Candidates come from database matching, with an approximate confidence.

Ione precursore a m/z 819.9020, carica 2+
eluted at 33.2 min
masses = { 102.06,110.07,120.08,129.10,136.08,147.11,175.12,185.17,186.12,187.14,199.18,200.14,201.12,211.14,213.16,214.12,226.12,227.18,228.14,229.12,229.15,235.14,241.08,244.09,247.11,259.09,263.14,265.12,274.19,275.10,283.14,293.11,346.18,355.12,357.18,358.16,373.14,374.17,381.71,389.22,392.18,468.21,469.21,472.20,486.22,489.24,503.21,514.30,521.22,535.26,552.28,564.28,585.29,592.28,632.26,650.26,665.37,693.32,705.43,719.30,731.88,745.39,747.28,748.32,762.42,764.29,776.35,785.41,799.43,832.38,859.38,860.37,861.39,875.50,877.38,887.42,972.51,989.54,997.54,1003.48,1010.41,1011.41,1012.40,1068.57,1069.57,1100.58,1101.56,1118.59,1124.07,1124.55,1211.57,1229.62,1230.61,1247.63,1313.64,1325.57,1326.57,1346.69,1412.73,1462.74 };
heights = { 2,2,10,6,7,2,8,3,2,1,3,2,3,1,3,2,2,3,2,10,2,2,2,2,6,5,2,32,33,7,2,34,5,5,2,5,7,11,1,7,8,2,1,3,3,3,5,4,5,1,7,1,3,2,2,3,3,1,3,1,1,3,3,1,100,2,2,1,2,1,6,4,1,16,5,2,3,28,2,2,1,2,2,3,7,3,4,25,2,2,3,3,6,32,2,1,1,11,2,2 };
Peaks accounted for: 175.12: y1 | 274.19: y2 | 389.22: y3 | 552.28: y4 | 665.37: y5 | 762.42: y6 | 381.71: y6++ | 875.50: y7 | 989.54: y8 | 1118.59: y9 | 1247.63: y10 | 1346.69: y11 | 293.11: b2 | 392.18: b3 | 521.22: b4 | 650.26: b5 | 745.39: y6-NH3 | 972.51: y8-NH3 | 1100.58: y9-H2O | 1101.56: y9-NH3 | 1229.62: y10-H2O | 1230.61: y10-NH3 | 275.10: b2-H2O | 374.17: b3-H2O | 503.21: b4-H2O | 632.26: b5-H2O | 747.28: b6-NH3 | 859.38: b7-H2O | 860.37: b7-NH3 | 102.06: a1 | 265.12: a2 | 200.14: NL-CO internal | 201.12: VE-CO internal | 211.14: LP internal | 228.14: NL internal | 229.12: VE internal | 235.14: YV-CO internal | 241.08: EE-H2O internal | 244.09: EN internal | 259.09: EE internal | 263.14: YV internal | 355.12: EEN-H2O internal | 357.18: ENL internal | 358.16: VEE internal | 373.14: EEN internal | 472.20: VEEN internal | 486.22: EENL internal | 489.24: PIYD internal | 136.08: imm. Y
Best candidate: EYVEENLPIYDVR - 90%
Chemical formula: C74H111N17O25
Calculated mass: 1637.7937 Da
Mass error: -2.6 ppm
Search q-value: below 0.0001
Measured neutral mass: 1637.789 Da

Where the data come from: Organisms in this study: Cellulophaga lytica and Pseudosulfitobacter pseudonitzschiae. Sample details: material: cells from agar colonies; medium: RMAR agar (1.2% agar). Protease: trypsin. For these measurements the instrument was Orbitrap Exploris 480 and fragmentation was done by HCD.